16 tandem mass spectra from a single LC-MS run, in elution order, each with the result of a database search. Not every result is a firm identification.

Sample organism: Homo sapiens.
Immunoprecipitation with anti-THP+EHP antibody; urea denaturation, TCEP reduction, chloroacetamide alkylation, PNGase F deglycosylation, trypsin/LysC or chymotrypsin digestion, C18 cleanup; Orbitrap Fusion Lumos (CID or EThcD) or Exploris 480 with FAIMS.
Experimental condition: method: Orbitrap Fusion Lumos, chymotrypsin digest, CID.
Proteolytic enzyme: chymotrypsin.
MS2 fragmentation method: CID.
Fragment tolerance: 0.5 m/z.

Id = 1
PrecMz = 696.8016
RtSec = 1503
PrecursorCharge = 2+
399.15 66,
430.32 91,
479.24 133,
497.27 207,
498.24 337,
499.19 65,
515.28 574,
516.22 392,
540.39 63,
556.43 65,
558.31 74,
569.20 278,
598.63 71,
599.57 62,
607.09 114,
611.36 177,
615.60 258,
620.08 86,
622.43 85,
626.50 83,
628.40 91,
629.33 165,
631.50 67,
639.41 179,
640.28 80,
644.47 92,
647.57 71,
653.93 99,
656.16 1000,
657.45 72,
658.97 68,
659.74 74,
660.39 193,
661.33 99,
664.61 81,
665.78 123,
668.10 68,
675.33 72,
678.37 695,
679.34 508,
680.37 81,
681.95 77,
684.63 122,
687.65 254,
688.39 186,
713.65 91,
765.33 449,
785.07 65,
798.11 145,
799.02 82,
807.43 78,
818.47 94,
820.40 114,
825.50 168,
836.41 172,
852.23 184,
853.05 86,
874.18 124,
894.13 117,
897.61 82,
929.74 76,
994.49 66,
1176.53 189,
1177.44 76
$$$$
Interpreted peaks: none made
Proposed sequence: none found

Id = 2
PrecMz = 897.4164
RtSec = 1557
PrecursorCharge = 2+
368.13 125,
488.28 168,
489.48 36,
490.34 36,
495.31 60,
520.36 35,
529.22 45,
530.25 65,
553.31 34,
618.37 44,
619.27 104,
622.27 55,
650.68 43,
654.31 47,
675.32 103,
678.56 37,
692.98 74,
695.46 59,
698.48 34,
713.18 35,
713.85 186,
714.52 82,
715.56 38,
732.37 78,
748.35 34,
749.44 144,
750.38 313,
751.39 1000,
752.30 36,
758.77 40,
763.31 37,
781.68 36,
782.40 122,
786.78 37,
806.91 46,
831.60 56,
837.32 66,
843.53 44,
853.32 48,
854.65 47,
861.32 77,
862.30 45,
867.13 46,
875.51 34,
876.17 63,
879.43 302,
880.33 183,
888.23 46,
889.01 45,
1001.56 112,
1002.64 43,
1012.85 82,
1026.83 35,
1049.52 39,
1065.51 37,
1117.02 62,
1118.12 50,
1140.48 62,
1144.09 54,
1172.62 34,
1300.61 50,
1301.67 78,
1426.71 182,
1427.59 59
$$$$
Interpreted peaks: none made
Proposed sequence: no confident match

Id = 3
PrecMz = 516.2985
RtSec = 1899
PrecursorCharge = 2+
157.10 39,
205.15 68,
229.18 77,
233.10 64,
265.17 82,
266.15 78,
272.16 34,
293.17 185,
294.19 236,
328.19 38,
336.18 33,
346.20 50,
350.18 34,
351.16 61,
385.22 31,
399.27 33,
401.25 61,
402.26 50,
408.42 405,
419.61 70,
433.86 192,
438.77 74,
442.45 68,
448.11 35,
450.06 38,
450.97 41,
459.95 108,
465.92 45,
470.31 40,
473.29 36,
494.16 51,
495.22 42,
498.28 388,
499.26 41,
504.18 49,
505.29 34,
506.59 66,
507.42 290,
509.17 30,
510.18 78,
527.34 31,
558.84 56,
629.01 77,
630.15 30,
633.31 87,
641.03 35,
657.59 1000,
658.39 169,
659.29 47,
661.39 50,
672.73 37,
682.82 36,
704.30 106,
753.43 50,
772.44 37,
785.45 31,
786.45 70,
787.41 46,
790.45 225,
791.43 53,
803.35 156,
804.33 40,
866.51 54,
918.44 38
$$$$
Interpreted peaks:
ion	m/z
y3 +ELF	408.42
y5 +RP	661.39
y6 +E	790.45
y7 +K	918.44
y7++	459.95
b4	527.34
b6 +PE	753.43
b7 +L	866.51
b7++	433.86
y6-H2O	772.44
precursor-H2O++	507.42
y6 iso1	791.43
Proposed sequence: LKERPELF (0.99)
Order not shown by the fragments: none

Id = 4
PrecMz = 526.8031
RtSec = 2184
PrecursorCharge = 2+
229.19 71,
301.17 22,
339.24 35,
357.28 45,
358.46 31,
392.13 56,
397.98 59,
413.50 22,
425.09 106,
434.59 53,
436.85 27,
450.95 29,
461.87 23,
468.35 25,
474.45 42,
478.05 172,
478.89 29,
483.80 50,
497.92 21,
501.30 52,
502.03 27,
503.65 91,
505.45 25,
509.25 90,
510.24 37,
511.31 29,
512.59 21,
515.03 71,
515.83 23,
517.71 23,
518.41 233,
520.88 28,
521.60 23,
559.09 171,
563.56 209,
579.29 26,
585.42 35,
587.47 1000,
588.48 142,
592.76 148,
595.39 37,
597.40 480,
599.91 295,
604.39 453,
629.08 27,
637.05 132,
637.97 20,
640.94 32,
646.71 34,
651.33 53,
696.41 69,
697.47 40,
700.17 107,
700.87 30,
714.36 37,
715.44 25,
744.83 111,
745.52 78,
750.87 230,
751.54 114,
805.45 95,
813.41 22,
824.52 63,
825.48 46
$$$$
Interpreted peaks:
ion	m/z
y2 +PL	229.19
y3 +K	357.28
y5 +EV	585.42
y6 +E	714.36
b4	468.35
b5 +E	597.40
b7 +VK	824.52
b5-H2O	579.29
Proposed sequence: [-17.0265]-QKVEEVKPL (0.90)
Order not shown by the fragments: Q1-V3, P8-L9

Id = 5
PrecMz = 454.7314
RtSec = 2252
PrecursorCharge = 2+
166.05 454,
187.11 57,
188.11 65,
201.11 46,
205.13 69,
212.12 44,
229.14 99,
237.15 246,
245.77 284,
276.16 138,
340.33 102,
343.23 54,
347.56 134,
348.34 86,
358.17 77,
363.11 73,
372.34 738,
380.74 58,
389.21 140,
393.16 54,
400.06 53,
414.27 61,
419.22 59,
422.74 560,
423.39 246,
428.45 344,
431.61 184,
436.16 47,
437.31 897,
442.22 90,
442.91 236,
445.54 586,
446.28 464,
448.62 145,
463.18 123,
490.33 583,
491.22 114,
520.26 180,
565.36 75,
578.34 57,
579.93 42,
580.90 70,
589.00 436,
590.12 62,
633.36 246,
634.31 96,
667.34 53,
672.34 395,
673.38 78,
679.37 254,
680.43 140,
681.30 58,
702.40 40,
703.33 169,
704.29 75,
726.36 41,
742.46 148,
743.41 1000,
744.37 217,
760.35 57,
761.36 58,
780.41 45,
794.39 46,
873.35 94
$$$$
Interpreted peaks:
ion	m/z
y1 +F	166.05
y2 +A	237.15
y4 +PE	463.18
y5 +G	520.26
y6 +L	633.36
y7 +K	761.36
b2 +M[+15.9949]K	276.16
b3 +L	389.21
b6 +GPE	672.34
b7 +A	743.41
b7-NH3	726.36
precursor-H2O++	445.54
y6 iso1	634.31
b6 iso1	673.38
Proposed sequence: M[+15.9949]KLGPEAF (0.98)
Order not shown by the fragments: P5-E6

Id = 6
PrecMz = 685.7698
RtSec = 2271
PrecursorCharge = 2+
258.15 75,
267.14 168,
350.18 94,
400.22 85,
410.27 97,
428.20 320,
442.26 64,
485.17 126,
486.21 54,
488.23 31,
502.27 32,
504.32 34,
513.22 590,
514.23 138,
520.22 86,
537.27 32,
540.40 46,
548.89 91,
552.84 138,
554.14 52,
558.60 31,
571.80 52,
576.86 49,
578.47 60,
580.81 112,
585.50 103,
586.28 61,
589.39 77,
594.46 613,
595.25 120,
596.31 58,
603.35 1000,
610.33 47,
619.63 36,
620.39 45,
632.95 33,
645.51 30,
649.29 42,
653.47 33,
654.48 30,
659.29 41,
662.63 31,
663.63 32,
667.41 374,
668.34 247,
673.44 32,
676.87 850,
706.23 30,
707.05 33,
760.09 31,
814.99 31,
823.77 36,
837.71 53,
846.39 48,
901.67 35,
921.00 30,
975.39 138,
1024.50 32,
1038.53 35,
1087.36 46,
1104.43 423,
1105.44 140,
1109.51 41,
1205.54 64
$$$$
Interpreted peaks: none made
Proposed sequence: no peptide assigned

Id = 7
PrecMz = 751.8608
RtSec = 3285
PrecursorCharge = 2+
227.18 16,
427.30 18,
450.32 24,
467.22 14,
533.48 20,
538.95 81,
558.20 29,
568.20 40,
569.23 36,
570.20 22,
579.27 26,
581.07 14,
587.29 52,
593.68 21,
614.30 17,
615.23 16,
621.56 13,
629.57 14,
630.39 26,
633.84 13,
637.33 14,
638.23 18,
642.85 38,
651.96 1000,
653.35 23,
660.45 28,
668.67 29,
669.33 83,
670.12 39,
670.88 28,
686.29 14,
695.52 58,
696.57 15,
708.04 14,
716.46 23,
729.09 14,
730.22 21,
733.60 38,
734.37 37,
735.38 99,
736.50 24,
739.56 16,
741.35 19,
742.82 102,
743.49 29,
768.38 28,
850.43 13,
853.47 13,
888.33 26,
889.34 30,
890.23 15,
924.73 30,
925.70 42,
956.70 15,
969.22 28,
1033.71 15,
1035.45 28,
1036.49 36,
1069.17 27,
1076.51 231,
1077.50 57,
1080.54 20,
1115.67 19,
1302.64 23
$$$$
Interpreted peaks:
ion	m/z
y4	450.32
y5 +E	579.27
y7 +GV	735.38
y10 +PED	1076.51
y10++	538.95
y12 +PE	1302.64
y12++	651.96
y13++ +S	695.52
b6	653.35
b7 +D	768.38
b13++	669.33
b10-H2O	1035.45
precursor-H2O++	742.82
y7 iso1	736.50
y10 iso1	1077.50
Proposed sequence: LSPEPEDGVEGRAF (0.99)
Order not shown by the fragments: P3-E4, P5-E6, G8-V9, G11-A13

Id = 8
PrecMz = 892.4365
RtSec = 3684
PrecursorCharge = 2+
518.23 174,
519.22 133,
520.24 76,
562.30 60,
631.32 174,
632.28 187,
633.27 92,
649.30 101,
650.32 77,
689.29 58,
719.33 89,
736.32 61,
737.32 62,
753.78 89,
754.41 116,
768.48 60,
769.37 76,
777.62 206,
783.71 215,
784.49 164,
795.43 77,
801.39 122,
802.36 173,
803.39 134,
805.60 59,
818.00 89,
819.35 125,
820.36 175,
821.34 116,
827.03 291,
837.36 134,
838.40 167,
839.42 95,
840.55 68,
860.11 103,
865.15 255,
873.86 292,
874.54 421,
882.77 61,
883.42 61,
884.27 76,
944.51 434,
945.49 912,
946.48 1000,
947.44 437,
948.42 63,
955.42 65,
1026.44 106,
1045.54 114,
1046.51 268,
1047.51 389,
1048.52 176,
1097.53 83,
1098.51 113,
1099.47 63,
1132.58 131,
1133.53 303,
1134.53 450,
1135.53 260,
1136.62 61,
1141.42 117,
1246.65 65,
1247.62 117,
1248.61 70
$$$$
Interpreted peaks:
ion	m/z
y10	946.48
y11 +T	1047.51
y12 +S	1134.53
b8	737.32
b9 +T	838.40
y5-H2O	518.23
y8-NH3	801.39
b7-H2O	632.28
b8-H2O	719.33
b9-H2O	820.36
b13-H2O	1133.53
precursor-H2O++	883.42
b9-H2O iso1	821.34
b9 iso1	839.42
y10 iso1	947.44
y11 iso1	1048.52
y12 iso1	1135.53
Proposed sequence: LGGYGTTSTAGGKPMEISG (0.45)

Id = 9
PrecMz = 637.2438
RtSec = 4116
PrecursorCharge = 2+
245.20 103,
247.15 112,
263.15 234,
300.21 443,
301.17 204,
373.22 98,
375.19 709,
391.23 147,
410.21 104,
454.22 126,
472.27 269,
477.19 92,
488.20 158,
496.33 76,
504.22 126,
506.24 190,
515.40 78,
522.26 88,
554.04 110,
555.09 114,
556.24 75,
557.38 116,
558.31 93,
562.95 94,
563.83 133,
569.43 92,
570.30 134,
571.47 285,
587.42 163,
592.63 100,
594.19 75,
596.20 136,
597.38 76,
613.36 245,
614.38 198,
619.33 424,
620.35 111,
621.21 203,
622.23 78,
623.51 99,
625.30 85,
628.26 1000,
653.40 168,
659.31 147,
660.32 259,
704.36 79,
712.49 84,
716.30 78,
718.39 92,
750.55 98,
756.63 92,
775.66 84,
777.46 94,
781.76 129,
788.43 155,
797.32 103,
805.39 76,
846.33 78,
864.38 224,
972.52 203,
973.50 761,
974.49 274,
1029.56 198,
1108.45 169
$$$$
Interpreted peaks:
ion	m/z
y3 +DEF	410.21
y4 +W	596.20
y5 +G	653.40
y7 +GS	797.32
b4	477.19
b6 +GS	621.21
b8 +GW	864.38
b10 +DE	1108.45
b3-NH3	373.22
b7-H2O	660.32
b8-H2O	846.33
precursor-H2O++	628.26
b6 iso1	622.23
Proposed sequence: TC[+57.0215]QSGSGWDEF (0.95)
Order not shown by the fragments: T1-S4, G5-S6, D9-E10

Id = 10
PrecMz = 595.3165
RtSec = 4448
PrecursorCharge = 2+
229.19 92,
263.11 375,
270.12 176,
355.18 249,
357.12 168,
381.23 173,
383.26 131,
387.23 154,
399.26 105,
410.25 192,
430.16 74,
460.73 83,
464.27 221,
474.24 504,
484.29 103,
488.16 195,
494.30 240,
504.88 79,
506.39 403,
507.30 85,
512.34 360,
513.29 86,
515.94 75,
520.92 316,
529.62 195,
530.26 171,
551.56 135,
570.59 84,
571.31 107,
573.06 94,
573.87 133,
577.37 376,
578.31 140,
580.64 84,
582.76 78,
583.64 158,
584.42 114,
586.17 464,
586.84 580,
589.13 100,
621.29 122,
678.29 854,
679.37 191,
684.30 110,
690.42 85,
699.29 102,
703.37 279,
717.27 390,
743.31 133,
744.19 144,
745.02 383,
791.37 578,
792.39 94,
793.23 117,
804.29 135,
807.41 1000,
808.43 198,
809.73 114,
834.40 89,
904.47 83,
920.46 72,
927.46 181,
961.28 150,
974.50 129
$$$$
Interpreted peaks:
ion	m/z
y2 +ML	263.11
y4 +SR	506.39
y5 +D	621.29
y6 +G	678.29
y7 +L	791.37
y8 +L	904.47
b4	399.26
b5 +L	512.34
b7 +GD	684.30
b9 +SR	927.46
b4-H2O	381.23
b5-H2O	494.30
a5	484.29
precursor-H2O++	586.17
y4 iso1	507.30
b5 iso1	513.29
y6 iso1	679.37
y7 iso1	792.39
Proposed sequence: SPTLLGDSRML (0.99)
Order not shown by the fragments: S1-T3, S8-R9, M10-L11

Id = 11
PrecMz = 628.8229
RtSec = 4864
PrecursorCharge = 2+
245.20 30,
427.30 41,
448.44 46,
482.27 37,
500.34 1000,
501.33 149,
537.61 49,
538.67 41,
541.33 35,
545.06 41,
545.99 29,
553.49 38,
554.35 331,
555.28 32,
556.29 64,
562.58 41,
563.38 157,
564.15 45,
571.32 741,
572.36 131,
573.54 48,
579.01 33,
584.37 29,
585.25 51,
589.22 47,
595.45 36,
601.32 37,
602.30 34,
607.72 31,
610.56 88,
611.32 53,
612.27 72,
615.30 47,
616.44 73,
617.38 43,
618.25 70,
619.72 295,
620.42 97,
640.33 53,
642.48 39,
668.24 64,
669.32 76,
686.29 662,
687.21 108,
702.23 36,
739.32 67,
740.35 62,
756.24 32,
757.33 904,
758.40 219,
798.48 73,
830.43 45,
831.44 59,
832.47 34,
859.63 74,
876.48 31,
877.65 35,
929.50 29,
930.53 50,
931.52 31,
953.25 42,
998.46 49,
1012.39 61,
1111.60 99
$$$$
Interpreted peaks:
ion	m/z
y2 +LL	245.20
y5 +PGT	500.34
y6 +A	571.32
b5	615.30
b6 +A	686.29
b10	1012.39
b6-H2O	668.24
b6-NH3	669.32
y8 or b7	757.33
precursor-H2O++	619.72
y5 iso1	501.33
y6 iso1	572.36
b6 iso1	687.21
Proposed sequence: EIQEDAAPGTLL (0.90)
Order not shown by the fragments: E1-D5, P8-T10

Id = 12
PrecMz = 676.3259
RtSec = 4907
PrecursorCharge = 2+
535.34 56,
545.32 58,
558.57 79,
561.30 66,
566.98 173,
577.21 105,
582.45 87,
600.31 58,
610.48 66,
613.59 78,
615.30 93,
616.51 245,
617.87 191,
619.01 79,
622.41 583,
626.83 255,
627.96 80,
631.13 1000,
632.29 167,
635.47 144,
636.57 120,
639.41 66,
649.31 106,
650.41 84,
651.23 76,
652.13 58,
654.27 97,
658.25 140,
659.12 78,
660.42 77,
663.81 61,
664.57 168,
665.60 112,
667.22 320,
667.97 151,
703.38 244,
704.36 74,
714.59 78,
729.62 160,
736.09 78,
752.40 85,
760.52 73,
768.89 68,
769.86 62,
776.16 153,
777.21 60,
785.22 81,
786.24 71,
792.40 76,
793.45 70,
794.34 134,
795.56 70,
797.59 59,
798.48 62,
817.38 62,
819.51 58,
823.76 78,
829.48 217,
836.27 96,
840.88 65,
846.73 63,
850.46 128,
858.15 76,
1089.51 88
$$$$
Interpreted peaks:
ion	m/z
y5	535.34
y7 +PA	703.38
y8 +F	850.46
b5	649.31
b7 +PA	817.38
b10 +GSK	1089.51
b5-H2O	631.13
precursor-H2O++	667.22
y7 iso1	704.36
Proposed sequence: NSNWFPAGSKPF (0.70)

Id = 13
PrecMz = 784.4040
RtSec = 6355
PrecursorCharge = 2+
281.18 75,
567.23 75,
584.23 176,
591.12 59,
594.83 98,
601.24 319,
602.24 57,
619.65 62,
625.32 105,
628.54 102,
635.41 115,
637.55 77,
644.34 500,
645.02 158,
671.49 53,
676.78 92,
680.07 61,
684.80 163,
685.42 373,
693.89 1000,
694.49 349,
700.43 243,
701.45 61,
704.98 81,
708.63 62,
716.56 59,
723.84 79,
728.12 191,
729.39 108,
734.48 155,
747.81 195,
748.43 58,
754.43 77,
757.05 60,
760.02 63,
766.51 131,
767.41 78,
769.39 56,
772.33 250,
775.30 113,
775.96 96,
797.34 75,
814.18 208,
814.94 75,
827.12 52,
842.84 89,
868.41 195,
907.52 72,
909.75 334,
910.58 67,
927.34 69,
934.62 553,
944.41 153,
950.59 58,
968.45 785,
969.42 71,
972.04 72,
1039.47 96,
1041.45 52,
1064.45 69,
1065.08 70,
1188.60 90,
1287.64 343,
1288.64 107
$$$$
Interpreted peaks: none made
Proposed sequence: no peptide assigned

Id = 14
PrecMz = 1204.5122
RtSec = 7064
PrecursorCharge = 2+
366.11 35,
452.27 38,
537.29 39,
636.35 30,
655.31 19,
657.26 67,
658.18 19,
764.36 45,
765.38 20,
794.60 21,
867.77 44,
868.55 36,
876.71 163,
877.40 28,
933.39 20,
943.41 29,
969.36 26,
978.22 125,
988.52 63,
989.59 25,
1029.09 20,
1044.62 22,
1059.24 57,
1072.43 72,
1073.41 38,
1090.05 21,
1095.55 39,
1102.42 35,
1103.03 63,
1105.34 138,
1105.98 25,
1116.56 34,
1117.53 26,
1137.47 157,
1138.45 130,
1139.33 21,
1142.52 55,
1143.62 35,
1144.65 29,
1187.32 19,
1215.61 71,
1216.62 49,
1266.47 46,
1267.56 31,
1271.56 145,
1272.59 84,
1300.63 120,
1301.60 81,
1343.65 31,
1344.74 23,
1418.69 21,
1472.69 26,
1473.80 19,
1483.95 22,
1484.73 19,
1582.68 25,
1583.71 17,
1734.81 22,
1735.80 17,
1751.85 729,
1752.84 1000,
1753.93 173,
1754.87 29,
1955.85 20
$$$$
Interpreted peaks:
ion	m/z
y9	1137.47
y10 +E	1266.47
y18++	1105.34
b10	1142.52
b11 +E	1271.56
b14 +PDV	1582.68
y9 iso1	1138.45
b10 iso1	1143.62
y10 iso1	1267.56
b11 iso1	1272.59
b14 iso1	1583.71
Proposed sequence: AQPKAEDDTWEPDVNEC[+57.0215]AFW (0.90)
Order not shown by the fragments: A1-Q2, P3-W10, P12-V14, N15-W20

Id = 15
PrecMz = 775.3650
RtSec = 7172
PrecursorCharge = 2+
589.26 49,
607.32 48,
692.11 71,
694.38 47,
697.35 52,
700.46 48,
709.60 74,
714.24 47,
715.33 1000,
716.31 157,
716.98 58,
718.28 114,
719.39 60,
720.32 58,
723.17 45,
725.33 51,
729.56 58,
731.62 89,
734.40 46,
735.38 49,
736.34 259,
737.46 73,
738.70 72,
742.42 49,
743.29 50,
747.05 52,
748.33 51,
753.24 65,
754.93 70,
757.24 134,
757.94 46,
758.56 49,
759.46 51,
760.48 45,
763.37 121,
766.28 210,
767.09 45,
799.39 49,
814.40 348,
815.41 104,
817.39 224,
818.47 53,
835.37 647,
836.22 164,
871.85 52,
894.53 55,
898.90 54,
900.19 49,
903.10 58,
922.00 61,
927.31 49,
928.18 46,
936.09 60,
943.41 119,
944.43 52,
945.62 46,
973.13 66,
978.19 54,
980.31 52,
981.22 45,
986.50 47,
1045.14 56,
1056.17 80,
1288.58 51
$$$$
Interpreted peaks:
ion	m/z
y6	715.33
y7 +V	814.40
y8 +E	943.41
b6	607.32
b7 +E	736.34
b8 +V	835.37
b12	1288.58
y6-H2O	697.35
b6-H2O	589.26
b7-H2O	718.28
b8-H2O	817.39
precursor-H2O++	766.28
y6 iso1	716.31
b7-H2O iso1	719.39
b7 iso1	737.46
y7 iso1	815.41
b8-H2O iso1	818.47
b8 iso1	836.22
y8 iso1	944.43
Proposed sequence: TSGM[+15.9949]TLEVPDQLGW (0.90)
Order not shown by the fragments: T1-L6, P9-L12, G13-W14

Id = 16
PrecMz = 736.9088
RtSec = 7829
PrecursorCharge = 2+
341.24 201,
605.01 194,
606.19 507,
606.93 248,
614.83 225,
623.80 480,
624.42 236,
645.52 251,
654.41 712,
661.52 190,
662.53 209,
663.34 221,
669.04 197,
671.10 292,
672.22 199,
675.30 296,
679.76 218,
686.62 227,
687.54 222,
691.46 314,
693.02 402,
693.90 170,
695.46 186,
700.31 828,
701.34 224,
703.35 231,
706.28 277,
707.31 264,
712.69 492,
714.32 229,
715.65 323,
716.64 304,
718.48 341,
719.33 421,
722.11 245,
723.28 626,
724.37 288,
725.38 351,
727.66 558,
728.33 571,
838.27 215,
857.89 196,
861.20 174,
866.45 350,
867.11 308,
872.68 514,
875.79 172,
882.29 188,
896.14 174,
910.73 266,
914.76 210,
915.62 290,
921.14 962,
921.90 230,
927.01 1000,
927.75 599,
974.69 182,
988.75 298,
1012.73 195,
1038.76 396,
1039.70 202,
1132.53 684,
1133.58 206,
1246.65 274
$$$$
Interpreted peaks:
ion	m/z
y6	706.28
y10	1132.53
y11 +N	1246.65
y11++	623.80
b3 +LIN	341.24
b6 +PTD	654.41
b8 +LD	882.29
b11++ +IGR	605.01
precursor-H2O++	728.33
y10 iso1	1133.58
Proposed sequence: LINPTDLDIGRVF (0.45)